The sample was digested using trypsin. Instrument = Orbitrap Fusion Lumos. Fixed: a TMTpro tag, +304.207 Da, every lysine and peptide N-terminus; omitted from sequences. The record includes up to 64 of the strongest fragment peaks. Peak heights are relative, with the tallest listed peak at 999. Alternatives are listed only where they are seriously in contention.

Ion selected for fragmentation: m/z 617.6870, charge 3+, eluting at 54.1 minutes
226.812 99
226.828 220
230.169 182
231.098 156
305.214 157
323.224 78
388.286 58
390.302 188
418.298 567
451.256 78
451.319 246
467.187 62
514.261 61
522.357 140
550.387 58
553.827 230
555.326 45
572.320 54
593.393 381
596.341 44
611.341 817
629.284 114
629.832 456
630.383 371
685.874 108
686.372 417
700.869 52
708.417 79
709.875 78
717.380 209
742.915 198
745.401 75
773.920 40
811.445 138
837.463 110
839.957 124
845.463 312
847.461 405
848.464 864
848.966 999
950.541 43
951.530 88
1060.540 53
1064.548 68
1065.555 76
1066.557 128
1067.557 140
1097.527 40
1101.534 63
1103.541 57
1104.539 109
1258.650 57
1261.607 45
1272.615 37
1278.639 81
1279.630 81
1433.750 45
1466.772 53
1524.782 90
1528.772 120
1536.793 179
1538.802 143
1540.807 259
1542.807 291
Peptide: IPDDRIEDAAK
Certainty: 99%
Chemical formula: C68[13C]14H137N17[15N]4O26 | Intensity explained: 39% | Neutral mass: 1850.039 Da | Stretches of unproven order: P2-D3
Annotated peaks:
- y8++, 611.341
- b1, 418.298
- b8++, 629.832
- y3, 593.393
- b3, 630.383
- y1, 451.319
- y7++, 553.827
- y10++, 717.380
- a1, 390.302
- tag ion, 305.214
- y2, 522.357
- y5, 837.463
- y4, 708.417
- b5++, 451.256
- b4, 745.401
- int. DRIE, 514.261
- b8, 1258.650
- b7++, 572.320
- b10++, 700.869
- y10, 1433.750
- y6, 950.541